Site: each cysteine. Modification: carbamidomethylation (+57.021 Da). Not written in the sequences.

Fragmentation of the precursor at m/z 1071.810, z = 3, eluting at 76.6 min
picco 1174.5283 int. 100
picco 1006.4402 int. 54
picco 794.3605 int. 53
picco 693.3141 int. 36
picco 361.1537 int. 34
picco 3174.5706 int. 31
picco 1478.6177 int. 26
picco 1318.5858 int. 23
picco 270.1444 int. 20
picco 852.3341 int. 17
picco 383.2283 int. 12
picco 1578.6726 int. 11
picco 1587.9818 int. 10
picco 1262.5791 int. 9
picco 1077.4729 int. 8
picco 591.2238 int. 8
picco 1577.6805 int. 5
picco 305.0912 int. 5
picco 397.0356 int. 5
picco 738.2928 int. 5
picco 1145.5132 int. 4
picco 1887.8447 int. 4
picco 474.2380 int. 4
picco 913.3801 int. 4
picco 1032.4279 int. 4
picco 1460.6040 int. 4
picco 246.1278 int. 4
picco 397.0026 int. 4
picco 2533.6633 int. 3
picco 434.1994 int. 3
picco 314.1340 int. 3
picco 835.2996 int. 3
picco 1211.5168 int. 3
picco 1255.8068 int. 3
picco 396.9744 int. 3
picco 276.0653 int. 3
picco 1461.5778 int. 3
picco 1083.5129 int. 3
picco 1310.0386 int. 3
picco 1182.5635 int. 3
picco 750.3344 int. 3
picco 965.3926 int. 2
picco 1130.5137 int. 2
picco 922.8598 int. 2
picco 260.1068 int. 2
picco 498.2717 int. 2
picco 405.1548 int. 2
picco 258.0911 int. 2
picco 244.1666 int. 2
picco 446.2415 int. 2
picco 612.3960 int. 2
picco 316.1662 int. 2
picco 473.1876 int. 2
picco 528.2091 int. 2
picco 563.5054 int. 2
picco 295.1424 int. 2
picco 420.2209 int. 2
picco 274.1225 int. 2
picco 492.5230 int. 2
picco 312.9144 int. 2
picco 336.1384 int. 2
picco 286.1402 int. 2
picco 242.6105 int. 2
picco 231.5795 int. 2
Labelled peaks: [(693.3141, "y5"), (794.3605, "y6"), (1006.4402, "y8"), (1077.4729, "y9"), (1174.5283, "y10"), (1318.5858, "y12"), (1478.6177, "y13"), (1577.6805, "y14"), (361.1537, "b3"), (474.2380, "b4"), (1211.5168, "b10"), (1460.6040, "y13-H2O"), (1461.5778, "y13-NH3"), (446.2415, "a4"), (246.1278, "internal LC-CO"), (258.0911, "internal PC"), (260.1068, "internal VC"), (274.1225, "internal LC"), (276.0653, "internal CD"), (305.0912, "internal CGS"), (314.1340, "internal PDT"), (316.1662, "internal PFA"), (591.2238, "internal PFACD"), (738.2928, "internal PFACDF")]
Interpretation: SLCIPFACDFNPTLVCGSPAPDTPCFNR (90%)
Modifications: only the fixed ones; Elemental formula: C139H209N37O43S4; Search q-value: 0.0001; Protein match: Proline--tRNA ligase (A0A3Q0KMZ1); Organism: Schistosoma mansoni; Neutral mass: 3212.408 Da; Residues whose order the peaks leave open: S1-C3, P5-F10, N11-L14, G17-S18, P21-D22, P24-R28

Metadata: Taxon: Schistosoma mansoni. Sample conditions: material: esophageal fragment; time: adult, 45 days after mouse infection. Peptides were produced with trypsin as the protease.